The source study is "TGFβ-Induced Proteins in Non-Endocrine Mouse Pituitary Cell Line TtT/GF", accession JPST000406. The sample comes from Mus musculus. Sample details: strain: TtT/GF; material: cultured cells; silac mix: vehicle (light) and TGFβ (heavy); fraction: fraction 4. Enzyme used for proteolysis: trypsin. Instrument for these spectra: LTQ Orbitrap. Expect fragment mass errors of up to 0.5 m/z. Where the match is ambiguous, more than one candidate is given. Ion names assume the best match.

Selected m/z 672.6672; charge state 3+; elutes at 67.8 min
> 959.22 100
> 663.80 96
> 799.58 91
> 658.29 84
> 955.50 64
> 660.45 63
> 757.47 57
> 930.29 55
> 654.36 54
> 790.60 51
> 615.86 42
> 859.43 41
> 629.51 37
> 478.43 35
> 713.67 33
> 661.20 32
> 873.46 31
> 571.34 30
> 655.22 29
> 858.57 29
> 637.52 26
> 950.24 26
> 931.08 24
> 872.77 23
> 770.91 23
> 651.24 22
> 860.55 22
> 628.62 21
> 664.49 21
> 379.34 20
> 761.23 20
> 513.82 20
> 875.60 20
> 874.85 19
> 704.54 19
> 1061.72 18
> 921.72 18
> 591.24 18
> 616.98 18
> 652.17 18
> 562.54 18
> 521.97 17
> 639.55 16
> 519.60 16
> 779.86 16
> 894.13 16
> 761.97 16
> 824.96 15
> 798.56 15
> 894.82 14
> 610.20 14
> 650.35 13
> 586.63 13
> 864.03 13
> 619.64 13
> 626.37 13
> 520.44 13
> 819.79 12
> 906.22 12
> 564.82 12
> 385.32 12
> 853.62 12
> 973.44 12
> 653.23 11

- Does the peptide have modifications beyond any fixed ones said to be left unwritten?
  Yes. Mods: a heavy SILAC label on K19.

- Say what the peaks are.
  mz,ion
660.45,y6+
757.47,y7+ +P
858.57,y8+ +T
955.50,y9+ +P
478.43,y9++
628.62,y11++ +NW
713.67,y13++ +AV
770.91,y14++ +D
799.58,y15++ +G
930.29,y17++ +DF
959.22,y18++ +G
591.24,b6+
875.60,b9+ +AVN
864.03,b17++ or y16-H2O++

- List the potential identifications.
  VGDFGDAVNWPTPGEIAHK[Label:13C(6)]
Assignment confidence: firm, 99%
Other possibilities: none